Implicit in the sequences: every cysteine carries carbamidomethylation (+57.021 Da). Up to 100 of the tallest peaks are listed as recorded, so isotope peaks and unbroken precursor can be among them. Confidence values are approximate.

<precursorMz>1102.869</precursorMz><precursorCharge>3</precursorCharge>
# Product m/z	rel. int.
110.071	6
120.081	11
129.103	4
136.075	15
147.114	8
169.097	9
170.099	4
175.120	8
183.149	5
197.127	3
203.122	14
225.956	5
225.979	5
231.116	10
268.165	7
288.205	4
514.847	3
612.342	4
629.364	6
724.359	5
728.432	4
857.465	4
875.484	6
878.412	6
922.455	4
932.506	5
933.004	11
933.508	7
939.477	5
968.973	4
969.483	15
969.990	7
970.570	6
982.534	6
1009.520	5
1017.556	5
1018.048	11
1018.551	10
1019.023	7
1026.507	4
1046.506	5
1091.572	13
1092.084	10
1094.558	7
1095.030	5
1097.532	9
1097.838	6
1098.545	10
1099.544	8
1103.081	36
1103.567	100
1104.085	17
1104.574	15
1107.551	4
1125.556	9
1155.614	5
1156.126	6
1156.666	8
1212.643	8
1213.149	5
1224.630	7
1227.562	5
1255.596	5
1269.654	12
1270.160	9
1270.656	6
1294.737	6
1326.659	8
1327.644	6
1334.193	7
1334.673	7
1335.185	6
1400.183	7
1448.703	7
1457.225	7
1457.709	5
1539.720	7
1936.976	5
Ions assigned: y1 +R at 175.120; y2 +L at 288.205; y6 at 629.364; y7 +V at 728.432; y9 +LE at 970.570; y11 +SV at 1156.666; y16²⁺ at 875.484; y17²⁺ +D at 933.004; y18²⁺ +V at 982.534; y19²⁺ +A at 1018.048; y20²⁺ +F at 1091.572; y21²⁺ +Q at 1155.614; y22²⁺ +N at 1212.643; y23²⁺ +N at 1269.654; y24²⁺ +E at 1334.193; y26²⁺ +DM at 1457.225; b2 +MV at 231.116; y6-NH3 at 612.342; y19-NH3²⁺ at 1009.520; y26-NH3²⁺ at 1448.703; a2 at 203.122; imm(H) at 110.071; imm(F) at 120.081; imm(Y) at 136.075; y17²⁺ 13C at 933.508; y19²⁺ 13C at 1018.551; y22²⁺ 13C at 1213.149; y23²⁺ 13C at 1270.160; y23²⁺ 13C2 at 1270.656
Peptide: MVYDMENNQFAVDLDN(deam)IHSVLEVGQVGLR
Assignment confidence: moderate, 80%
Close rivals: another sequence or form [very weak, 20%]

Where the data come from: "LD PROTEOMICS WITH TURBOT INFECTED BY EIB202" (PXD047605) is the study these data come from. Organism of origin: Scophthalmus maximus. Experimental condition: material: liver lipid droplets; time: 48 hours post-injection; treatment: PBS injection (control). enzyme=trypsin. Instrument = Q Exactive HF; fragmentation = HCD.